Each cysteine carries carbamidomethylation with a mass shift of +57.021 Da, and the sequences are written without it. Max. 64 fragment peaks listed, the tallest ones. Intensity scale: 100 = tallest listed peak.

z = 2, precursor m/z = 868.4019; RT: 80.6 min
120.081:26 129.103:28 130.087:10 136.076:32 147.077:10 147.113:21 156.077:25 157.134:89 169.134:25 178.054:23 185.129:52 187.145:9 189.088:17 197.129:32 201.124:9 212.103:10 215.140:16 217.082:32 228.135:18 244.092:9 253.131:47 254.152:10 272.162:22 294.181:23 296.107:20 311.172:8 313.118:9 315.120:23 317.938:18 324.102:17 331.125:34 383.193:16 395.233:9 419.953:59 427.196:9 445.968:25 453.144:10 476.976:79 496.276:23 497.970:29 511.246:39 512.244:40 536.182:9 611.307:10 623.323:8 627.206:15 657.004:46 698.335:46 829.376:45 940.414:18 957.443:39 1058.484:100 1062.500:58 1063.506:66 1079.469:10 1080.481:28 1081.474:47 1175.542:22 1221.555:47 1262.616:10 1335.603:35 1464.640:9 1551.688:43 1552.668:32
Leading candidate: AISENYTQMSDTTFK (high, 99%)
Mass error: +7.0 ppm
Neutral mass: 1734.789 Da
Stretches of unproven order: A1-I2
Assigned peaks:
m/z 120.081: imm F
m/z 129.103: y1-H2O
m/z 130.087: y1-NH3
m/z 136.076: imm Y
m/z 147.113: y1
m/z 157.134: a2
m/z 185.129: b2
m/z 189.088: internal-SE-CO
m/z 201.124: internal-IS
m/z 217.082: internal-SE
m/z 244.092: internal-EN
m/z 254.152: b3-H2O
m/z 272.162: b3
m/z 294.181: y2
m/z 313.118: internal-SEN-H2O
m/z 331.125: internal-SEN
m/z 383.193: b4-H2O
m/z 395.233: y3
m/z 496.276: y4
m/z 611.307: y5
m/z 698.335: y6
m/z 829.376: y7
m/z 940.414: y8-NH3
m/z 957.443: y8
m/z 1058.484: y9
m/z 1221.555: y10
m/z 1335.603: y11
m/z 1464.640: y12
m/z 1551.688: y13

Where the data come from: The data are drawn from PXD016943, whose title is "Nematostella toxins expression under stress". Sample species: Nematostella vectensis. Experimental condition: material: whole polyps (3 females pooled); strain: North Carolina population; treatment: control (20 °C, normal conditions). Digestion of the proteins employed trypsin. Run on Q Exactive, fragmented with HCD.